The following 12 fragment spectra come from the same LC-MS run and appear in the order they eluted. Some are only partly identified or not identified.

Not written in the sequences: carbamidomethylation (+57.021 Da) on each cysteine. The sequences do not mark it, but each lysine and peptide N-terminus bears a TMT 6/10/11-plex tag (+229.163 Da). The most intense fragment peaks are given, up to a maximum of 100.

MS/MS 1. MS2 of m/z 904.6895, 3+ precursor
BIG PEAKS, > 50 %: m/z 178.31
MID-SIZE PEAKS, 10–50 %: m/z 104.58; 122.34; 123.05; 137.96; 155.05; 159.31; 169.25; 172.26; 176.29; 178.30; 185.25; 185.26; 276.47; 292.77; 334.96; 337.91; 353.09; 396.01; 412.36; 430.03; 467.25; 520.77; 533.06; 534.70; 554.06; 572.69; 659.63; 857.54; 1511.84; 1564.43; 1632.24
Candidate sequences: unknown

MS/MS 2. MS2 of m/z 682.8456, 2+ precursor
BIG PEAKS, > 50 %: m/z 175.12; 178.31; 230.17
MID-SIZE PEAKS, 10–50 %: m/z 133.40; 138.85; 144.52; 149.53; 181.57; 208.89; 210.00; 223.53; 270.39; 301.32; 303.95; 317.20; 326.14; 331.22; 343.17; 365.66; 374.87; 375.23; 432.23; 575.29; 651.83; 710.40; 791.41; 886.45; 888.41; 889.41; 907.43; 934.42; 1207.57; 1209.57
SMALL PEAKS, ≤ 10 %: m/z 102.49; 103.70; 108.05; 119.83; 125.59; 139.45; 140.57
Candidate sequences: unidentified

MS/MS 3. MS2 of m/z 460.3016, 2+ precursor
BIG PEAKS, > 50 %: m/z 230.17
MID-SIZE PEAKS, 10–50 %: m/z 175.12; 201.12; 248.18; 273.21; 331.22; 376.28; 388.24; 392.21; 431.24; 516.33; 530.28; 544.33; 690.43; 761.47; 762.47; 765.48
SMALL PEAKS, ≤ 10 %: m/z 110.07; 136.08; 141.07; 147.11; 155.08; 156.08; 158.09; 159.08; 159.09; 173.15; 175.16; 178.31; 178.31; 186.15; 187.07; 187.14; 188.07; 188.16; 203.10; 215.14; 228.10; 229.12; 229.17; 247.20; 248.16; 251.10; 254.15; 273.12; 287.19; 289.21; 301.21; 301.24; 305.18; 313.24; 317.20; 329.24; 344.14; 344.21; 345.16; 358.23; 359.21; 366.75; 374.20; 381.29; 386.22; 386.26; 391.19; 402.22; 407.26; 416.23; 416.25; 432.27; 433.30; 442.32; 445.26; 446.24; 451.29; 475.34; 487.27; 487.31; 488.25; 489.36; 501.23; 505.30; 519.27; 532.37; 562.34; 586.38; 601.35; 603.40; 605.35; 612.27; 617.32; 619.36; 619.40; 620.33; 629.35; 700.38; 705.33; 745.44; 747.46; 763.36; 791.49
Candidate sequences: unknown

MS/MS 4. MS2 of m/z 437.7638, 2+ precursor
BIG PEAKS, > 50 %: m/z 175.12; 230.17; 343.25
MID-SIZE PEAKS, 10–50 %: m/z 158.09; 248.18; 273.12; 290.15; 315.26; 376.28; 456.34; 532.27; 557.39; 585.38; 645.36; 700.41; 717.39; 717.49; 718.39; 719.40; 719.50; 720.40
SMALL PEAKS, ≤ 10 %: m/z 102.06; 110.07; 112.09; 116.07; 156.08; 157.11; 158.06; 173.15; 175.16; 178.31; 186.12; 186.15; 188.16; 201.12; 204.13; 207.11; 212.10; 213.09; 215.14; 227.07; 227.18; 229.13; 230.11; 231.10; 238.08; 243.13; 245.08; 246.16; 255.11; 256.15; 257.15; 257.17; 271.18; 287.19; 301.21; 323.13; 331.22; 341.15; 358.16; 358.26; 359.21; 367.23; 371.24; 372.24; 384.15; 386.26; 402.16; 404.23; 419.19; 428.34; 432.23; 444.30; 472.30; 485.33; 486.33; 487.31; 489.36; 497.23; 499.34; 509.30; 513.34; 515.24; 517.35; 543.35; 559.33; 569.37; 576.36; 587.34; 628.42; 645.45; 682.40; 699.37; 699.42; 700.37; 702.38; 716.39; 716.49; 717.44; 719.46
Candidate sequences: no confident match

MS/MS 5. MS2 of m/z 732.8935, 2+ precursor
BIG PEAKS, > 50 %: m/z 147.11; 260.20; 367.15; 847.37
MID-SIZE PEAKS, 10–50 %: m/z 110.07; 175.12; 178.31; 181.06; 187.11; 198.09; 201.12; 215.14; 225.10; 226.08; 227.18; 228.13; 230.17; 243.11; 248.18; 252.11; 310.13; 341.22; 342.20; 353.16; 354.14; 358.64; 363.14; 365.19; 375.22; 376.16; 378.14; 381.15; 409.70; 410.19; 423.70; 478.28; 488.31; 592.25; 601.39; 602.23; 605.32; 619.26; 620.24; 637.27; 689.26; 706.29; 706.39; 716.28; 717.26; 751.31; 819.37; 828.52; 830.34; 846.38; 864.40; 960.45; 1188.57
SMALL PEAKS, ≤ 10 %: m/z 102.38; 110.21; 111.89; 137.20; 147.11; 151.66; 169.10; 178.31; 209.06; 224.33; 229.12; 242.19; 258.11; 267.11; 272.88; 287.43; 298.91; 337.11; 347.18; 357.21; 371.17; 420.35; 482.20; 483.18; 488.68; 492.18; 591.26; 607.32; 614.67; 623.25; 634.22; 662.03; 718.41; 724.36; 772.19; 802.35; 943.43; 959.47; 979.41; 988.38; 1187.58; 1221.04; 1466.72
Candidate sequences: none found

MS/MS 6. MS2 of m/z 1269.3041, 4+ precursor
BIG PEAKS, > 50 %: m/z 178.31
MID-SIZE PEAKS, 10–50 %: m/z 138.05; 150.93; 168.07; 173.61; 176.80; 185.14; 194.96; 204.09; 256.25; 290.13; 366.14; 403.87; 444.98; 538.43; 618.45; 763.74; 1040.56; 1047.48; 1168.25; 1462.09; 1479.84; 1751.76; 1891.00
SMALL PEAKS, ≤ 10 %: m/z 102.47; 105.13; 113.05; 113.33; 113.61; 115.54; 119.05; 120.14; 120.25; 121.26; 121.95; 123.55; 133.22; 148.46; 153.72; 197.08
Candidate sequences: none found

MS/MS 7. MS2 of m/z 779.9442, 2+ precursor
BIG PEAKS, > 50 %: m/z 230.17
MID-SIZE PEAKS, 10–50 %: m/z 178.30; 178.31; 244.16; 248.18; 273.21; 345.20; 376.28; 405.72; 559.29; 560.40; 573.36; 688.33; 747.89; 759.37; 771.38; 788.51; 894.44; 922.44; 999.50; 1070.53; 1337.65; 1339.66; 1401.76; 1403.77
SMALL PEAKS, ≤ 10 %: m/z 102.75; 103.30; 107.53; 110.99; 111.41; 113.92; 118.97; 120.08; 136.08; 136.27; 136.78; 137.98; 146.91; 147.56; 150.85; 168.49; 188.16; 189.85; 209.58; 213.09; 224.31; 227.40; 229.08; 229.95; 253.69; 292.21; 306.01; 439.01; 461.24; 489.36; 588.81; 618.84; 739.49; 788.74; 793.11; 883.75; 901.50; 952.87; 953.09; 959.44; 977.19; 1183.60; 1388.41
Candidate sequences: {"GGPSAGDVEAIK": "55%"}
Assigned peaks: 230.17 whole tag, 376.28 y1, 489.36 y2, 560.40 y3, 771.38 b7, 788.51 y5, 999.50 b9, 1070.53 b10, 1183.60 b11

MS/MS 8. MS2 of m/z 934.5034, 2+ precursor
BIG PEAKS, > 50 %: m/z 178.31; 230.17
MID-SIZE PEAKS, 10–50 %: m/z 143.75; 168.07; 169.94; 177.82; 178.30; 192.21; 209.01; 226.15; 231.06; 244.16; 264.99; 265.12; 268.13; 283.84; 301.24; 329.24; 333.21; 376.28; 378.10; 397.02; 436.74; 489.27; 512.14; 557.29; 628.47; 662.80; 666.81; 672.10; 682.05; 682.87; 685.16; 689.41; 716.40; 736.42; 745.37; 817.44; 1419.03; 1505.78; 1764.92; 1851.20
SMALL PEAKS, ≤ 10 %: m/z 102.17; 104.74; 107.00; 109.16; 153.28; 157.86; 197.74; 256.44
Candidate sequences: {"VCVQTVESGAMTK": "80%"}
Assigned peaks: 230.17 whole tag, 301.24 a1, 329.24 b1, 376.28 y1, 489.27 b2, 716.40 b4, 736.42 y5, 817.44 b5

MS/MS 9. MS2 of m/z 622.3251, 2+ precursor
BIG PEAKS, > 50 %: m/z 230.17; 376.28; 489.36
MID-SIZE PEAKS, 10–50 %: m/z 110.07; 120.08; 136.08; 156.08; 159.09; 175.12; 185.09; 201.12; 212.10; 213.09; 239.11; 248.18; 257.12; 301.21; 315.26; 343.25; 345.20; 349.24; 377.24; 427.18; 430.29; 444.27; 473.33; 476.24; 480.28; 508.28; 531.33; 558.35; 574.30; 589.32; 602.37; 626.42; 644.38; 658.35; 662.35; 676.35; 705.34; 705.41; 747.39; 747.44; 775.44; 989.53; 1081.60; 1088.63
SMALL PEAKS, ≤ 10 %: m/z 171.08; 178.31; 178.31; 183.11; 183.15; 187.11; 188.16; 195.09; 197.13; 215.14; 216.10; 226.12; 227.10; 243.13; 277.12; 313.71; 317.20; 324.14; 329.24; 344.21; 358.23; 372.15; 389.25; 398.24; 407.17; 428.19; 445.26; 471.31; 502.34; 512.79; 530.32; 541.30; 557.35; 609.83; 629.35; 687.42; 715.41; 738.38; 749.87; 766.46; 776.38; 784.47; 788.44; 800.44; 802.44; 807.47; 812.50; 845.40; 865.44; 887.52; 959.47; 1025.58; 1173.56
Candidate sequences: none found

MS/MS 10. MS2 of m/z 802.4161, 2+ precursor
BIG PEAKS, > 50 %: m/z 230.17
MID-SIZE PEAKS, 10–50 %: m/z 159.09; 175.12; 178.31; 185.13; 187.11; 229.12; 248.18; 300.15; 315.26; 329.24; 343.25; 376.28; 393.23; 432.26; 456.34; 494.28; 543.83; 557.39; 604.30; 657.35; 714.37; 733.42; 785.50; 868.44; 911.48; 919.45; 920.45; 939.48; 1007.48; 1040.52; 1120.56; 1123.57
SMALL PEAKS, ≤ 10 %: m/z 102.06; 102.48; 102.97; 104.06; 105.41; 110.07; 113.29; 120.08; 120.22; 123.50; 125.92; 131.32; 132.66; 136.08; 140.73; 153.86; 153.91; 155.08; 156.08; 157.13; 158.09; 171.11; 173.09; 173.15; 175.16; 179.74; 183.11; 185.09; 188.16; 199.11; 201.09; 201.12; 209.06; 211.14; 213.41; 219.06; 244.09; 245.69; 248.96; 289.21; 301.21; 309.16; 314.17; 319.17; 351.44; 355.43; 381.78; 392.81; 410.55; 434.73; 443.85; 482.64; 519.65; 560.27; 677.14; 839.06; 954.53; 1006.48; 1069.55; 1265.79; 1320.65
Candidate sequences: no reliable match

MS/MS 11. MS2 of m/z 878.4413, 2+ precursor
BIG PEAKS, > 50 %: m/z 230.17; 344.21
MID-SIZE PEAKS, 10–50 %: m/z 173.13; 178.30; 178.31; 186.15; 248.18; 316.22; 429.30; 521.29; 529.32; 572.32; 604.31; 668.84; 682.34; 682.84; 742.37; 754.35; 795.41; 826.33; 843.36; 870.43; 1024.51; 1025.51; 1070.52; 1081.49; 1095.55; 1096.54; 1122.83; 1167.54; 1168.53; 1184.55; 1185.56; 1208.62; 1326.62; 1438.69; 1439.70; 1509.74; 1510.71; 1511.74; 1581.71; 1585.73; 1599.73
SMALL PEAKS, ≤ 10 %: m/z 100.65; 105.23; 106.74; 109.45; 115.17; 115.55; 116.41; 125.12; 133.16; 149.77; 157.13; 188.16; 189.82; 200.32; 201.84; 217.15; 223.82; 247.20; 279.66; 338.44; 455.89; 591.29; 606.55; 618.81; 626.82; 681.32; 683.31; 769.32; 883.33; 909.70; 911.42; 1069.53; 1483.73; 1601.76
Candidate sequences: unassigned

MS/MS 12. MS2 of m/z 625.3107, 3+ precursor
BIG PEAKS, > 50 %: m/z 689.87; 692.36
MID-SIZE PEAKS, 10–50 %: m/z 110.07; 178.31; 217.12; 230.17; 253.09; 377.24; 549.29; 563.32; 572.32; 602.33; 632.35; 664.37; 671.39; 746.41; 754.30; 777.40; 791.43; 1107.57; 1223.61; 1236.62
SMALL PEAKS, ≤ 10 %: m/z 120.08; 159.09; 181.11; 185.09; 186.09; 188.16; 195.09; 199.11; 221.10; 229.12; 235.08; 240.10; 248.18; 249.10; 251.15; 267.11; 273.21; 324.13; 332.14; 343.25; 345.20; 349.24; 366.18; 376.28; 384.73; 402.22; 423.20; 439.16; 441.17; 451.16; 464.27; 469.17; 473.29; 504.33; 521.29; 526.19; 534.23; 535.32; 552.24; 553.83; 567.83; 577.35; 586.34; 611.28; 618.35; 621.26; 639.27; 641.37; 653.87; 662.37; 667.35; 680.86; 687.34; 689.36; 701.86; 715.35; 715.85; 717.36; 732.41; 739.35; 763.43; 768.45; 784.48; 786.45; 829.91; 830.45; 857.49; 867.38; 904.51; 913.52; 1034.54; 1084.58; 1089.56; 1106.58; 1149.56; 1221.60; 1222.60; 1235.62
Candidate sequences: none found

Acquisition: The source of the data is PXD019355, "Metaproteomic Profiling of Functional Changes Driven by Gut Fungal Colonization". Sample from Mus musculus. Conditions of this sample: material: jejunal tissue. Protease for the digest: trypsin. Setup: Orbitrap Fusion Lumos, HCD.